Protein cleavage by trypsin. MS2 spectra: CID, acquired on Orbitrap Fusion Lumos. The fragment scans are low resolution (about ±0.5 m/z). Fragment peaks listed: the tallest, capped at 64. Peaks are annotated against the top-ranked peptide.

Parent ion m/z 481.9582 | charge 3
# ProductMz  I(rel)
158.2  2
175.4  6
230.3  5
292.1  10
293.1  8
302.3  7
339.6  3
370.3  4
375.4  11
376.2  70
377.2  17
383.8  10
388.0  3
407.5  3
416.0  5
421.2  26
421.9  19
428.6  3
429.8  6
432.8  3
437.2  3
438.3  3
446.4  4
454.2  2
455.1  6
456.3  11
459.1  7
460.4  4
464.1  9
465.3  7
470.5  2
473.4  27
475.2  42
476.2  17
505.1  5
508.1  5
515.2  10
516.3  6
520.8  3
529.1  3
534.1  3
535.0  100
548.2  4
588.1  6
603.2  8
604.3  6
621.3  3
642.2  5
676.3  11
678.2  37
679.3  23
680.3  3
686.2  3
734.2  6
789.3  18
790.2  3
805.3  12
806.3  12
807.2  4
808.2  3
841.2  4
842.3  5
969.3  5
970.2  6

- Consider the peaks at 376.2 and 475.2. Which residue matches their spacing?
  The distance between the peaks is 99.0, which fits the residue mass of valine (V), 99.1.

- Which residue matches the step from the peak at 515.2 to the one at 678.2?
  Observed difference: 163.0. Matching residue: tyrosine (Y). Residue mass: 163.1.

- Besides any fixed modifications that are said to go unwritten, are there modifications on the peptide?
  Yes, modified as follows: a TMT 6/10/11-plex tag on the N-terminus and a TMT 6/10/11-plex tag on K8.

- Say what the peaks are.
  - 376.2: y1
- 475.2: y2
- 603.2: y3
- 383.8: y4(2+)
- 515.2: b3
- 678.2: b4
- 339.6: b4(2+)
- 421.2: b5(2+)
- 969.3: b6
- 535.0: b7(2+)
- 377.2: y1+i
- 476.2: y2+i

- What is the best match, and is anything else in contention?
  #1 (tmt)-SVVYYQVK(tmt), probability 99%

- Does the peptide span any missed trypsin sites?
  No.

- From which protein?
  Dedicator of cytokinesis protein 2 (DOCK2, Q92608), residues 478 to 485; number of other genes with the same peptide: 1.